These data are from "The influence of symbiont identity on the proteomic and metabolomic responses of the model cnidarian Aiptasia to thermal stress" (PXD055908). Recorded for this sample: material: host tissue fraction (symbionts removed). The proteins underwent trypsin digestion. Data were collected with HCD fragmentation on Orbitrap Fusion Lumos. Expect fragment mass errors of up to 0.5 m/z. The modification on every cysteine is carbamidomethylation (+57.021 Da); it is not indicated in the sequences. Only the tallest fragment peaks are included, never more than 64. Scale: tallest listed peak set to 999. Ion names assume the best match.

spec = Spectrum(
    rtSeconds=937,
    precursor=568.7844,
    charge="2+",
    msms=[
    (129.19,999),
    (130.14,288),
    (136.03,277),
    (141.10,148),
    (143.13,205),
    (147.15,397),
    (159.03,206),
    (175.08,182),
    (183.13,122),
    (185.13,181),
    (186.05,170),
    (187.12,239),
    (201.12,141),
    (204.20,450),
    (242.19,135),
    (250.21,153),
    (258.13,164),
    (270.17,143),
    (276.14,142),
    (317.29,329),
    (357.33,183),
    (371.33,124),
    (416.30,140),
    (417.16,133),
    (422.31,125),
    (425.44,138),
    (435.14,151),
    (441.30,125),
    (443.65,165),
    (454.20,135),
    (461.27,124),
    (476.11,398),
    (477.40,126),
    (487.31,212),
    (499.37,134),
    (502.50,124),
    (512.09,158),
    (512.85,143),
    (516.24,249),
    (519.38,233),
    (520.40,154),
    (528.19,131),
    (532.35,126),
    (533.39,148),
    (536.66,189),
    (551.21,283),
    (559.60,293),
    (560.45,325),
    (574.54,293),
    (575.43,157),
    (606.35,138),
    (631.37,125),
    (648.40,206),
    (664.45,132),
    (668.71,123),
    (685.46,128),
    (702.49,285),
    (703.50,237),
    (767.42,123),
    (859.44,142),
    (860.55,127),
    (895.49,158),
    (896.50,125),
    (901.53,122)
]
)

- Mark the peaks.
  147.15 is y1 +K; 204.20 is y2 +G; 317.29 is y3 +L; 416.30 is y4 +V; 487.31 is y5 +A; 574.54 is y6 +S; 702.49 is y7 +Q; 425.44 is y8++ +M(+15.99); 476.11 is y9++ +T; 187.12 is b2 +GE; 435.14 is b4 +TM(+15.99); 129.19 is y1-H2O; 685.46 is y7-NH3; 270.17 is b3-H2O; 159.03 is a2

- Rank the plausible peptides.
  GETM(+15.99)QSAVLGK [firm, 99%]

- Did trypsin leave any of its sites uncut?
  Zero missed sites.

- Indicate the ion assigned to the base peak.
  The peak at m/z 129.19 is assigned to y1-H2O, which represents the last residue (K), charge 1+ after loss of water.

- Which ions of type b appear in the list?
  b2 and b4.